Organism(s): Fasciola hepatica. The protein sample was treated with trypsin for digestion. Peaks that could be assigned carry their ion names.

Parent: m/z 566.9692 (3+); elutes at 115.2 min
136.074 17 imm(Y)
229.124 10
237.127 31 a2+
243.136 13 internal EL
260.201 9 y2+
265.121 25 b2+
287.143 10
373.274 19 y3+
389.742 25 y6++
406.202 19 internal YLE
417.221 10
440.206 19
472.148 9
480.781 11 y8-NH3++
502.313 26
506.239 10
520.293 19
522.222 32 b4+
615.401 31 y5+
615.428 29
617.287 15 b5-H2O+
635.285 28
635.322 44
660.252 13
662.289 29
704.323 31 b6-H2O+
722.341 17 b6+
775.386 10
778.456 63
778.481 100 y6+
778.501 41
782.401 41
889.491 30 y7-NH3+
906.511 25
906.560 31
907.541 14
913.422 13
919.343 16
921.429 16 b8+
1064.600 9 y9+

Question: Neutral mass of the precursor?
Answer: 1697.886 Da, the result of (m/z minus 1.00728) times 3.

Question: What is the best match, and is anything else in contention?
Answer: TYQELSAQYLEILK (confidence 99%)

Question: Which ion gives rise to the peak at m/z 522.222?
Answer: Ion b4+ is the peak at m/z 522.222: the first 4 residues (TYQE), charge 1+.

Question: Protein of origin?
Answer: Carboxypeptidase (D915_001069, A0A4E0RK57), residues 380 to 393.